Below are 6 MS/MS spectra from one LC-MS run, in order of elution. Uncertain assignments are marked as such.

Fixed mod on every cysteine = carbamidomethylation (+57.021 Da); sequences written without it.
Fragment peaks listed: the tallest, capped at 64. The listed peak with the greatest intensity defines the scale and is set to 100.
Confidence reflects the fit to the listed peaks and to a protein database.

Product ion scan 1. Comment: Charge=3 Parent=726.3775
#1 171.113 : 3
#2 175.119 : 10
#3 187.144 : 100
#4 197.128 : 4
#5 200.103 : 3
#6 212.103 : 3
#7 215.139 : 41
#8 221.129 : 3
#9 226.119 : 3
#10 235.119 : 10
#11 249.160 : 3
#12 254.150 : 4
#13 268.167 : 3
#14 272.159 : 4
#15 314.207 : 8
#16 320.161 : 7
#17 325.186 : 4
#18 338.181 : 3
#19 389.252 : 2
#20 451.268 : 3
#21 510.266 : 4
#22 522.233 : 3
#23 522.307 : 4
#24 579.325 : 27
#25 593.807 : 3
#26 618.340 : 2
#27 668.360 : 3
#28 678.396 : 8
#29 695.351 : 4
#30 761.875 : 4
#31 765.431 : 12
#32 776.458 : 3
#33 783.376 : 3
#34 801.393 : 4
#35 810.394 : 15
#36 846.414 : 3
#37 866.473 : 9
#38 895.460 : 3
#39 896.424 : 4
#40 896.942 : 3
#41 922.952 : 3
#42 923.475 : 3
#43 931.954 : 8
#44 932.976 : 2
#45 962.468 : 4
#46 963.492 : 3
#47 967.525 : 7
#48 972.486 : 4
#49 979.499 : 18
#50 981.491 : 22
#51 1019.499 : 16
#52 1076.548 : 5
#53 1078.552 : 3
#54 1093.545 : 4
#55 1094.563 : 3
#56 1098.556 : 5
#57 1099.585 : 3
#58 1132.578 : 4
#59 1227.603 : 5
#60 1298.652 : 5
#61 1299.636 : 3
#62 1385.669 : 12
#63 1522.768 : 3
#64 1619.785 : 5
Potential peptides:
#1 TIVATAPHSAEMTTSVGAIYR with an M+1 precursor | 99%
Annotation: 171.113 int. VA; 175.119 y1; 187.144 a2; 197.128 b2-H2O; 215.139 b2; 235.119 int. PH; 254.150 int. VAT-H2O; 272.159 int. VAT; 314.207 b3; 338.181 y2; 451.268 y3; 522.233 int. PHSAE; 522.307 y4; 579.325 y5; 678.396 y6; 761.875 y14++; 765.431 y7; 801.393 y15-H2O++; 810.394 y15++; 866.473 y8; 896.424 y17++; 922.952 y18-H2O++; 931.954 y18++; 967.525 y9; 972.486 y19-H2O++; 981.491 y19++; 1078.552 b11; 1098.556 y10; 1227.603 y11; 1298.652 y12; 1385.669 y13; 1619.785 y15

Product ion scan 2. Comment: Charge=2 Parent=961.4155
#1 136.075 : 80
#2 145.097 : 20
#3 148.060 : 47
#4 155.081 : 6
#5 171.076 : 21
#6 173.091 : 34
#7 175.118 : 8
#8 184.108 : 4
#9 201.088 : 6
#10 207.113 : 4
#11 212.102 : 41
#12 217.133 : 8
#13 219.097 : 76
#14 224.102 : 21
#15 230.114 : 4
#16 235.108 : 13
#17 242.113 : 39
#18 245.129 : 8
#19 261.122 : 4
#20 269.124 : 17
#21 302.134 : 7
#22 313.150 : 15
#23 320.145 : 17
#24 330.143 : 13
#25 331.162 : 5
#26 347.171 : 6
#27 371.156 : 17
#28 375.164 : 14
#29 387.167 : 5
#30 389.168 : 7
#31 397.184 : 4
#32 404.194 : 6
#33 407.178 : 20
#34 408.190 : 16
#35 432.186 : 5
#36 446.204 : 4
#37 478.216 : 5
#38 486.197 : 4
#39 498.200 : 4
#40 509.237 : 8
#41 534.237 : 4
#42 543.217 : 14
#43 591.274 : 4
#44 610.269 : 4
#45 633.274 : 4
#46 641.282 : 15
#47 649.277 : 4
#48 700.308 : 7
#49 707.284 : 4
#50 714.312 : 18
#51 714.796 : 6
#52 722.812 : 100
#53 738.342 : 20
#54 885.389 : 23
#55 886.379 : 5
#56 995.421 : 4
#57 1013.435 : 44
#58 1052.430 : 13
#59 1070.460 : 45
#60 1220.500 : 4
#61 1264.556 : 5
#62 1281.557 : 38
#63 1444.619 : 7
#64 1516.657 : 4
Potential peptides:
#1 FPYTTQM[+15.9949]QGPNYASTAE | 99%
Annotation: 136.075 immonium Y; 145.097 int. TA-CO; 148.060 y1; 155.081 int. GP; 173.091 int. TA; 184.108 int. PN-CO; 201.088 y2-H2O; 207.113 int. YA-CO; 212.102 int. PN; 217.133 a2; 219.097 y2; 230.114 int. TQ; 235.108 int. YA; 245.129 b2; 261.122 int. PY; 269.124 int. GPN; 302.134 y3-H2O; 313.150 int. TTQ-H2O; 320.145 y3; 331.162 int. TTQ; 375.164 int. PNY; 389.168 y4-H2O; 397.184 int. QGPN; 407.178 y4; 408.190 b3; 432.186 int. GPNY; 446.204 int. PNYA; 478.216 y5; 509.237 b4; 591.274 int. PYTTQ; 641.282 y6; 738.342 b6; 885.389 b7; 995.421 b8-H2O; 1013.435 b8; 1070.460 b9; 1281.557 b11; 1444.619 b12

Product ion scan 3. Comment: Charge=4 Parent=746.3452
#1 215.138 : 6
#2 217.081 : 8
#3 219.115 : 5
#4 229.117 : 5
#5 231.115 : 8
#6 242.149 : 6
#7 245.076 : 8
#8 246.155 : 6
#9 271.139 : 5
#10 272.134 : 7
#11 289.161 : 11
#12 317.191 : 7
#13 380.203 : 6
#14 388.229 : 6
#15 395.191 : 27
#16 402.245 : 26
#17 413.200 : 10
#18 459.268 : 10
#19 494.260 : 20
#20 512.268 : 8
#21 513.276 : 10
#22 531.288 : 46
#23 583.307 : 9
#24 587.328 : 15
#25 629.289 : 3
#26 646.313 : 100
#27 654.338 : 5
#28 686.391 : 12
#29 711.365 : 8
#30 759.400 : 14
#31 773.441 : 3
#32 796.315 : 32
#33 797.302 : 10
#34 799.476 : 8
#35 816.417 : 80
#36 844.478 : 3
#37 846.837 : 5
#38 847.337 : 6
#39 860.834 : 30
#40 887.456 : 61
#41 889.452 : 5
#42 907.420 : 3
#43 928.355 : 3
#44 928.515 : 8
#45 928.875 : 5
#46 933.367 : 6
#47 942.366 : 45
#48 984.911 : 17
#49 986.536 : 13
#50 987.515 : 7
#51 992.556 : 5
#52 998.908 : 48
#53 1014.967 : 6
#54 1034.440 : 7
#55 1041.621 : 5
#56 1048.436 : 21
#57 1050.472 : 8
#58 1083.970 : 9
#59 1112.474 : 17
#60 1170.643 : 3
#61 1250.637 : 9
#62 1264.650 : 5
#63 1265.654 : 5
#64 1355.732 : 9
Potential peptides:
#1 M[+15.9949]VTYCLVAGGTGPMDEYLVAGIDEINR plus a sodium ion in place of a proton (+21.982 Da), site not determined | 25%
#2 MVTYCLVAGGTGPM[+15.9949]DEYLVAGIDEINR with a sodium ion in place of a proton (+21.982 Da); the site is not settled | 10%
The doubt is over which residue is modified.
Annotation, taking the likeliest candidate: 217.081 int. DE-CO; 219.115 a2; 229.117 int. ID; 242.149 int. AGI; 245.076 int. DE; 272.134 y2-NH3; 289.161 y2; 380.203 y6++; 402.245 y3; 513.276 y4-H2O; 531.288 y4; 629.289 y5-NH3; 646.313 y5; 759.400 y6; 816.417 y7; 887.456 y8; 907.420 y16++; 986.536 y9; 1014.967 y19++

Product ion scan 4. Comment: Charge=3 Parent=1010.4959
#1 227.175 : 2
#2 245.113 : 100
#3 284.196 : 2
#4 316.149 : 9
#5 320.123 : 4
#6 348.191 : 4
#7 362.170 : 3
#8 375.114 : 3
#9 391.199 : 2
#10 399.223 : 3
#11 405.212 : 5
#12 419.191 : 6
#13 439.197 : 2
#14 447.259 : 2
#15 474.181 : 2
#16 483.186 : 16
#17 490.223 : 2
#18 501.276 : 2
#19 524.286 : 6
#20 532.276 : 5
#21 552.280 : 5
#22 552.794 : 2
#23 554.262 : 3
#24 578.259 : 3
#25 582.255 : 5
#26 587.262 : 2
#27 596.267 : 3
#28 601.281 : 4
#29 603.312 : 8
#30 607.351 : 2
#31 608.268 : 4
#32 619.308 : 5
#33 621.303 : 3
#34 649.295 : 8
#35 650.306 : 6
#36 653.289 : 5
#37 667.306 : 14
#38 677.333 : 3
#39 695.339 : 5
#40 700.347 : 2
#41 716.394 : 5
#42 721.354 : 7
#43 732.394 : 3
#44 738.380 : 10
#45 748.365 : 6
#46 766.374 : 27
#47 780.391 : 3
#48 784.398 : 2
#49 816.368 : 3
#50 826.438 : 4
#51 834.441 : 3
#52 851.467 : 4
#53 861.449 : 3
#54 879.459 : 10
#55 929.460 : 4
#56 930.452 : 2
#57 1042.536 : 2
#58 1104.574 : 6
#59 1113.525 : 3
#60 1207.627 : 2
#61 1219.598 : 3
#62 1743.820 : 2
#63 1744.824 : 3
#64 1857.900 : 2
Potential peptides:
#1 LISDGDVSAAISCAFAGTNIHALMGIGAAPE | 60%
Annotation: 227.175 b2; 245.113 y2; 316.149 y3; 375.114 int. SDGD; 601.281 b6; 700.347 b7; 929.460 b10; 1042.536 b11; 1113.525 y23-NH3++

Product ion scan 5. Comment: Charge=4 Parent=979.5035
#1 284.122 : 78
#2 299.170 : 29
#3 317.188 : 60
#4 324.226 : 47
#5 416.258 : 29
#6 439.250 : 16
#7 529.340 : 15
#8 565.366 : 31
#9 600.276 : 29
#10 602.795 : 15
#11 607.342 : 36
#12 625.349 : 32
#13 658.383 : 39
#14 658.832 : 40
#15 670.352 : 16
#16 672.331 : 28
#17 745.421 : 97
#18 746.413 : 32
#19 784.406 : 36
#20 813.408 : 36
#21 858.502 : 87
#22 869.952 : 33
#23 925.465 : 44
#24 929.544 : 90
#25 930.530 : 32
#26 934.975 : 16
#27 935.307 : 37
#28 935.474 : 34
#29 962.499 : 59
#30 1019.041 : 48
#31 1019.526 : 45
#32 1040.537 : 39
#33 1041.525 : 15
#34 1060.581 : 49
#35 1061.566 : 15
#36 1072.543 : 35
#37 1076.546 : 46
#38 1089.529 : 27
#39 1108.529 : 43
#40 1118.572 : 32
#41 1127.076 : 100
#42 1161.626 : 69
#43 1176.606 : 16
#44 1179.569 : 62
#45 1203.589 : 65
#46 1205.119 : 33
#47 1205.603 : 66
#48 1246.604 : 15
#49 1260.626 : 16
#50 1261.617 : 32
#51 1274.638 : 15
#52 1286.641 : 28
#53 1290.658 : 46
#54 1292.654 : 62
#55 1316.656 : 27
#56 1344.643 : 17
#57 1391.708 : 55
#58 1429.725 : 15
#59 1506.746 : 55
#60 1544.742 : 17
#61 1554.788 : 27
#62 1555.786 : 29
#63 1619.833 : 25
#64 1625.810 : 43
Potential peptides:
#1 DSVPLILQSCLDYGVTDLGQIAYVLATAEHESHLGK with an M+2 precursor | 90%
Annotation: 284.122 b3-H2O; 299.170 int. LGQ; 324.226 int. PLI; 565.366 int. PLILQ; 607.342 b6-H2O; 625.349 b6; 670.352 y6; 813.408 y15++; 869.952 y16++; 925.465 y17-NH3++; 962.499 y18++; 1019.041 y19++; 1076.546 y20++; 1108.529 y10; 1118.572 y21-NH3++; 1127.076 y21++; 1176.606 y22++; 1179.569 y11; 1205.119 y23++; 1274.638 y12-H2O; 1286.641 y24++; 1292.654 y12; 1391.708 y13; 1544.742 b14-NH3; 1554.788 y14; 1555.786 y14 13C; 1625.810 y15

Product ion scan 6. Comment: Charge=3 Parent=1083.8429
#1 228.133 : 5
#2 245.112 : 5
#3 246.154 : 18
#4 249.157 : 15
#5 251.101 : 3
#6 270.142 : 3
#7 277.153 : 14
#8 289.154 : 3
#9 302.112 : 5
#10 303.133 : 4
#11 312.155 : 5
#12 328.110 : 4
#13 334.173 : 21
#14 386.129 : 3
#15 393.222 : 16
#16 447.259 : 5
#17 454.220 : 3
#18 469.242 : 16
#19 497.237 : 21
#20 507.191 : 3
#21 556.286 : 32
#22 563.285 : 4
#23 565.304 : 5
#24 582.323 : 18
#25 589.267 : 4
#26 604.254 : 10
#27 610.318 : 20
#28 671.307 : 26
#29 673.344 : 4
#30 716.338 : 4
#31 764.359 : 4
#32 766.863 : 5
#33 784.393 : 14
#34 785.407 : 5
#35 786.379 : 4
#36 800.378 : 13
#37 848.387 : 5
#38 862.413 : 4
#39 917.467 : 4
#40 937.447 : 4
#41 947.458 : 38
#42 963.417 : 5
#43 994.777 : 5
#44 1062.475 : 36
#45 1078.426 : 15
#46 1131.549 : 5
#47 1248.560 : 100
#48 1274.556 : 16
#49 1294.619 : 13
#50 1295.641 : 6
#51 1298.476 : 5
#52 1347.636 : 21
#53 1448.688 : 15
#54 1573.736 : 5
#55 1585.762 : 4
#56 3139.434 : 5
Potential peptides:
#1 YLGYLPDDFPLYDDLTVWDYLDYFAR with an M+1 precursor | 99%
Annotation: 246.154 y2; 249.157 a2; 277.153 b2; 302.112 int. WD; 328.110 int. PDD; 334.173 b3; 393.222 y3; 447.259 int. LGYL; 469.242 a4; 497.237 b4; 556.286 y4; 582.323 a5; 604.254 int. PLYDD; 610.318 b5; 671.307 y5; 716.338 y11-NH3++; 784.393 y6; 947.458 y7; 1062.475 y8; 1248.560 y9; 1294.619 b11; 1347.636 y10; 1448.688 y11

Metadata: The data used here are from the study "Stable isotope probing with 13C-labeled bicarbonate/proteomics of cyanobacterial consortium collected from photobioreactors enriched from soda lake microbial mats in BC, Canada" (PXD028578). The biological material was derived from Phormidium sp. OSCR. The digesting enzyme was trypsin. The spectra come from Q Exactive, and fragmentation was by HCD.